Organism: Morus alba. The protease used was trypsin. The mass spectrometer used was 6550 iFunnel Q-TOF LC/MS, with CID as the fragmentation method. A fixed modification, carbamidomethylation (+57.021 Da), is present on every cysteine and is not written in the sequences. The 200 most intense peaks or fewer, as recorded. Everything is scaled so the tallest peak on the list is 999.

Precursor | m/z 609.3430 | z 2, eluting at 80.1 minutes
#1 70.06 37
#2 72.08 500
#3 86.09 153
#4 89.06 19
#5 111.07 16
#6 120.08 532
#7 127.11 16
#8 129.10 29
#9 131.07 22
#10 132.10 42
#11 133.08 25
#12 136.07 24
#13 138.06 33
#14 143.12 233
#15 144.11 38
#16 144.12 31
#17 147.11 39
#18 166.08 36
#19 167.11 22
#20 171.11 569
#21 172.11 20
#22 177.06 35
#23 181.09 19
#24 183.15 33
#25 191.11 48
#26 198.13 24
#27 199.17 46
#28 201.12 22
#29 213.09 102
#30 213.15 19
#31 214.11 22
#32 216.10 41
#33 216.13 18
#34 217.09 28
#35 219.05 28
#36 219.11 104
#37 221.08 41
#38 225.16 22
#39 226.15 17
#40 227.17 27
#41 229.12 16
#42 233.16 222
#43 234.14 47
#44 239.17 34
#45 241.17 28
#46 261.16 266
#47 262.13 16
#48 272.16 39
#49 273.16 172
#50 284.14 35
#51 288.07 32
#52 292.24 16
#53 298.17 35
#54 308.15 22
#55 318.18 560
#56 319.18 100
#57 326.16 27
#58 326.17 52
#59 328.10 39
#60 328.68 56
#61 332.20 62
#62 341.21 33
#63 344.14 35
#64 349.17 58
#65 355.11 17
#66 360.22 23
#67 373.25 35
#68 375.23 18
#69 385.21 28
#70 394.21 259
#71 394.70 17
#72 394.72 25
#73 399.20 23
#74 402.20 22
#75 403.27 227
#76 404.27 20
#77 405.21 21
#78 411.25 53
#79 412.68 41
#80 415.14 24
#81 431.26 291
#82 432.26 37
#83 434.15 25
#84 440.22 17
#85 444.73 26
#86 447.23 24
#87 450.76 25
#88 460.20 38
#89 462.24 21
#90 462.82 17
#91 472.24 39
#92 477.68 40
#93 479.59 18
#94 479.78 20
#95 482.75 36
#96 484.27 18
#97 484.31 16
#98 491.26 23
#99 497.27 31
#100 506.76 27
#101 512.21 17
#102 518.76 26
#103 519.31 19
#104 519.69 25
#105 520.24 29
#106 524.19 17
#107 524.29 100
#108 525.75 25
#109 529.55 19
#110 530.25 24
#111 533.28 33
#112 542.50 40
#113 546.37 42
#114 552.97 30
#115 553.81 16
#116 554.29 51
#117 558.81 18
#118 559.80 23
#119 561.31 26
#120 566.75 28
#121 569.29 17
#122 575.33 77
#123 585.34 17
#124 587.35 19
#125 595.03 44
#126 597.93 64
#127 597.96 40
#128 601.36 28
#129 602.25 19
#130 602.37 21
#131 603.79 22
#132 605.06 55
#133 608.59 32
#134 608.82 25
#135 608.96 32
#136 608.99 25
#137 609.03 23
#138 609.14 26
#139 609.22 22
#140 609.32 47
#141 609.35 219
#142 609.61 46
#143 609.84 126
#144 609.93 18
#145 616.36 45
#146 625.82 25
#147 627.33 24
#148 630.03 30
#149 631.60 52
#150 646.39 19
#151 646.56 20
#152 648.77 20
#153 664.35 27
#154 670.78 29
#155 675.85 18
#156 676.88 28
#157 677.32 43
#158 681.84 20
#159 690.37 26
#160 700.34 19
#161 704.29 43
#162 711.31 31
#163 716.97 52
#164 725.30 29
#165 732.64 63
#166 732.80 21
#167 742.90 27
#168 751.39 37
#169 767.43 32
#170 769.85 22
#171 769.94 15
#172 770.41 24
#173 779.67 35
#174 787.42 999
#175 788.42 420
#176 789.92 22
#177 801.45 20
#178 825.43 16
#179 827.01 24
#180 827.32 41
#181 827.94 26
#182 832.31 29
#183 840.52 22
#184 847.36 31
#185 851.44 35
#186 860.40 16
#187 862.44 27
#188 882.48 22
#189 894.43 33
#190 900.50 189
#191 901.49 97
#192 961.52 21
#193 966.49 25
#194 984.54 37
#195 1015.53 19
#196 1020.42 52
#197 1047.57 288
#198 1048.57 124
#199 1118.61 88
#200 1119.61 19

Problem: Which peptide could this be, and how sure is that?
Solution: VAFLPDILDSK (high)

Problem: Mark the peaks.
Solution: 787.42 -> y7 | 171.11 -> b2 | 318.18 -> b3 | 120.08 -> Imm-F | 72.08 -> Imm-V | 788.42 -> y7 iso1 | 431.26 -> b4 | 1047.57 -> y9 | 261.16 -> internal FL | 394.21 -> y7++ | 143.12 -> a2 | 233.16 -> internal FL-CO | 900.50 -> y8 | 86.09 -> Imm-L/I | 1048.57 -> y9 iso1 | 219.11 -> internal AF | 213.09 -> internal PD | 524.29 -> y9++ | 1118.61 -> y10 | 575.33 -> y5 | 349.17 -> y3 | 326.17 -> internal LPD | 234.14 -> y2 | 147.11 -> y1 | 70.06 -> Imm-P | 984.54 -> b9 | 385.21 -> y7-H2O++ | 227.17 -> internal IL | 690.37 -> y6 | 450.76 -> y8++ | 559.80 -> y10++ | 882.48 -> y8-H2O | 1119.61 -> y10 iso1 | 216.13 -> y2-H2O | 229.12 -> internal DI